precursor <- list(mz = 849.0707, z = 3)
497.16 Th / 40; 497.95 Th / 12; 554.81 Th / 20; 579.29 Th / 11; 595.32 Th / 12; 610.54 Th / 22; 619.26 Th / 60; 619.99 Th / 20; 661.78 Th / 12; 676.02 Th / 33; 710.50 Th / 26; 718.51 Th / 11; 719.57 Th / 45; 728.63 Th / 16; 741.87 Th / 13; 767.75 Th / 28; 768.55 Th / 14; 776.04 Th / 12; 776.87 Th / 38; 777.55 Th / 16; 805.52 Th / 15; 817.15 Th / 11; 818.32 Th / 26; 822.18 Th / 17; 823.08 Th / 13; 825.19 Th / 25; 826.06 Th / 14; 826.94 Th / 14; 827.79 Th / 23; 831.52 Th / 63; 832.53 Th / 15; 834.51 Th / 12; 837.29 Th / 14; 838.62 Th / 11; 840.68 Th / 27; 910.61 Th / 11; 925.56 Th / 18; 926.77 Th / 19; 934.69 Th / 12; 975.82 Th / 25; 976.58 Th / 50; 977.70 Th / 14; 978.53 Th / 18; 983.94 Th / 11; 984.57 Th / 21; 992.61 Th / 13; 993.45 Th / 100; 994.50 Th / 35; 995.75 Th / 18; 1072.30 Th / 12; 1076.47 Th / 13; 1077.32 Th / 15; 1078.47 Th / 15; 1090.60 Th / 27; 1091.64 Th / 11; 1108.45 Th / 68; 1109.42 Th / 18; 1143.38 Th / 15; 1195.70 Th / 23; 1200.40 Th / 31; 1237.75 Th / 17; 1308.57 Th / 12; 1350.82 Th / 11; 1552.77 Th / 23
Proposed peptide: EAQILEGHLVM[Oxidation]ISDPAM[Oxidation]VGEMDK
Match confidence: 0.90
Could also be: EAQILEGHLVM[Oxidation]ISDPAMVGEM[Oxidation]DK (confidence 0.10)
Mods: oxidation on M11 and oxidation on M17
Formula: C107H177N27O38S3
Calculated mass: 2544.1910 Da
Cleavages seen: 10 of 22
Residues the ladder does not order: E1-H8, L9-V10, P15-M17, G19-E20, M21-D22
Peak labels (best match): 497.16 = y9++; 554.81 = y10++; 579.29 = y5; 610.54 = b11-H2O++; 619.26 = b11++; 676.02 = b12++; 710.50 = b13-H2O++; 719.57 = b13++; 728.63 = y13++; 776.87 = b14++; 834.51 = y15++; 925.56 = b17-H2O++; 934.69 = b17++; 983.94 = b18++; 993.45 = y9; 994.50 = y9 iso1; 1077.32 = b20++; 1090.60 = b10; 1091.64 = b10 iso1; 1108.45 = y10; 1109.42 = y10 iso1; 1200.40 = b22++; 1237.75 = b11; 1308.57 = y12; 1350.82 = b12; 1552.77 = b14

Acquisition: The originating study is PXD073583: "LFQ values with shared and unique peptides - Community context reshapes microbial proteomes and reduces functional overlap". Cell pellets sonicated, proteins separated by SDS-PAGE with in-gel digestion, or S-Trap plus basic pH reversed-phase fractionation for pairwise pellets; supernatants enriched with StrataClean beads then gel. C18 nanoLC, CID data-dependent MS/MS on LTQ Orbitrap, Velos Pro or Elite. The sample: medium: YCFA medium. Peptides were produced with trypsin as the protease. Fragmented using CID. Expect fragment mass errors of up to 0.5 m/z.